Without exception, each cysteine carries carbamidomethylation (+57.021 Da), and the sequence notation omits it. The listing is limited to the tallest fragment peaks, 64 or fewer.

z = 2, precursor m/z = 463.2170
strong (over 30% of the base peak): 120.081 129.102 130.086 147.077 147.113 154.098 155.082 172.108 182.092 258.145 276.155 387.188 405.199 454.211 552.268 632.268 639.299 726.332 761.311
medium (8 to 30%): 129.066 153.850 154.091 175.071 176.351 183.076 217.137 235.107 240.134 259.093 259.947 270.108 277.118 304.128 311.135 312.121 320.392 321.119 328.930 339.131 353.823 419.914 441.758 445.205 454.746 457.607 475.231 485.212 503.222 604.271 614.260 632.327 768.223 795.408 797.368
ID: QASSFEEK
Confidence: 99%
Mods: none
Chemical formula: C39H60N10O16
Error: +0.6 ppm
Share of listed intensity explained: 68%
Bond coverage: 7 of 7
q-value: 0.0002
Taxon: Trichoplusia ni
Fragment assignments:
147.113  y1
276.155  y2
405.199  y3
552.268  y4
639.299  y5
726.332  y6
797.368  y7
129.102  y1-18
130.086  y1-17
258.145  y2-18
387.188  y3-18
182.092  b2-18
183.076  b2-17
270.108  b3-17
503.222  b5-18
632.268  b6-18
761.311  b7-18
172.108  a2
454.211  precursor-18^2
147.077  internal-SS-28
175.071  internal-SS
235.107  internal-SF
259.093  internal-EE
277.118  internal-FE
120.081  Imm-F

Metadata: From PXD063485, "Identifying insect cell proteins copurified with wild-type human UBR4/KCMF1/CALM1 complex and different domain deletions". The sample is from Trichoplusia ni. Sample details: strain: High Five cells; material: purified recombinant human UBR4/KCMF1/CALM1 complex with copurified insect proteins; extract: HisTrap affinity and size-exclusion purification. Digested with trypsin. Instrument = Orbitrap Exploris 480; fragmentation = HCD.